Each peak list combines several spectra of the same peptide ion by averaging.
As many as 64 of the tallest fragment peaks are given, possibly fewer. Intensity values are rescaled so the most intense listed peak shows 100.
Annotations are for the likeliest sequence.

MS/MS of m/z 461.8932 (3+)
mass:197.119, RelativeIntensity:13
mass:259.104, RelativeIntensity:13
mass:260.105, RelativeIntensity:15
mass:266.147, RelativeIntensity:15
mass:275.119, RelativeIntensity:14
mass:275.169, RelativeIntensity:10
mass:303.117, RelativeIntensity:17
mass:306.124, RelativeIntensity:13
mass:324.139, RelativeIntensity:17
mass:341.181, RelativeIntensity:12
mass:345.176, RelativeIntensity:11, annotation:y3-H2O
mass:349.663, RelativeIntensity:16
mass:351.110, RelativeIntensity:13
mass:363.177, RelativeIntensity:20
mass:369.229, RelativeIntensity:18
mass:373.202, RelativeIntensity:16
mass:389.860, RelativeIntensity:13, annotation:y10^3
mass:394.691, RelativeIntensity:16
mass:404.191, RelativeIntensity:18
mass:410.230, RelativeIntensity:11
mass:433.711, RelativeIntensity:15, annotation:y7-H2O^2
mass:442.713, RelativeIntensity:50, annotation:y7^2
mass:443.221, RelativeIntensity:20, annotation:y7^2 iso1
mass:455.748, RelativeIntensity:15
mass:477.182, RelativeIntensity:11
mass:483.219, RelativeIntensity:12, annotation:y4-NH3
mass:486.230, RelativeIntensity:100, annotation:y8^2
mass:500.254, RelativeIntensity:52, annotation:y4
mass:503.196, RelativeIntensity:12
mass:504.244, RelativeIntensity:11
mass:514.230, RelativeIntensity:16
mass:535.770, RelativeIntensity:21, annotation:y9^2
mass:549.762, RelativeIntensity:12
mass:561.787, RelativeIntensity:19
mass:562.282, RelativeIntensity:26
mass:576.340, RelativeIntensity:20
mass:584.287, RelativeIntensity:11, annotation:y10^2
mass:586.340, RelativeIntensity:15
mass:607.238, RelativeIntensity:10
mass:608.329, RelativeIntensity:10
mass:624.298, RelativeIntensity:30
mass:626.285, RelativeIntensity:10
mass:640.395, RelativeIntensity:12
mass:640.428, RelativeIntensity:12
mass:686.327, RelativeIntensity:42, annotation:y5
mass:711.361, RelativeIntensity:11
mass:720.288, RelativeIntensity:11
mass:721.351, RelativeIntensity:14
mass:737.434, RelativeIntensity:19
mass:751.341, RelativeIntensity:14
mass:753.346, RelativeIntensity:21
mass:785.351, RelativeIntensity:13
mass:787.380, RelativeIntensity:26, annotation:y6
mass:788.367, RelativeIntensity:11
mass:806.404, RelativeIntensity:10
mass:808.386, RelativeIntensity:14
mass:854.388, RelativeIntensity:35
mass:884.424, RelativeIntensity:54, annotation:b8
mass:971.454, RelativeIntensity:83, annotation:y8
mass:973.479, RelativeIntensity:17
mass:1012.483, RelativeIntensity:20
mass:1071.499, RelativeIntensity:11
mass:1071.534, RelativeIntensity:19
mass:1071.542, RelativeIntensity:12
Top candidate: TDPVSPTWHSTR (firm)
Chemical formula: C60H90N18O20
Calculated monoisotopic mass: 1382.6579 Da

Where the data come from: Source species: Zea mays. Fragmentation was carried out by CID.